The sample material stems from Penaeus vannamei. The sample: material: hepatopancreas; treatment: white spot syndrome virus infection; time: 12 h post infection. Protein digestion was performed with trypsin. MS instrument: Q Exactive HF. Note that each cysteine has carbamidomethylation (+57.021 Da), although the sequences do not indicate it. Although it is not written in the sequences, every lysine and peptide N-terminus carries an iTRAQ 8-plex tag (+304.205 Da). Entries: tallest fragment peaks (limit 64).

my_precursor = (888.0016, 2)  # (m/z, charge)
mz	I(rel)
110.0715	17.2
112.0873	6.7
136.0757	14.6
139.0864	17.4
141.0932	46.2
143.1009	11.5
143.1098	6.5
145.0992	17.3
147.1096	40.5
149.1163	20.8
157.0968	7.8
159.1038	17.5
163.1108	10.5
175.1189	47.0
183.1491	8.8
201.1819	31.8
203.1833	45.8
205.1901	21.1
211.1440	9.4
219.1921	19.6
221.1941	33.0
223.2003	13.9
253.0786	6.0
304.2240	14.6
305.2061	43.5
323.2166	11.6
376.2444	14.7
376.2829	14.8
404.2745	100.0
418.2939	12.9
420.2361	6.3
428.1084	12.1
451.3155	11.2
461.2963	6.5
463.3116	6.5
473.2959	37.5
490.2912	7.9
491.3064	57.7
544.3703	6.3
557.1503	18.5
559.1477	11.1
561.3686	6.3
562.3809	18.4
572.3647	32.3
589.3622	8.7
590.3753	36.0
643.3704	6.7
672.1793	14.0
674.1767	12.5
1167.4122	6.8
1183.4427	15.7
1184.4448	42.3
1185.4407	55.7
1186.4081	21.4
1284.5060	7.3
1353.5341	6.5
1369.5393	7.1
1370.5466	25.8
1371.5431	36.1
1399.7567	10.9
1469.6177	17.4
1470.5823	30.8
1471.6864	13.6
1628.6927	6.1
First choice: AGGVAQTAAIVEVER (less likely, 25%)
Measured neutral mass: 1773.989 Da
Fragment assignments: 175.1189 is y1; 643.3704 is y12++; 1399.7567 is y14; 376.2444 is b1; 490.2912 is b3; 589.3622 is b4; 561.3686 is a4; 112.0873 is imm. R-NH3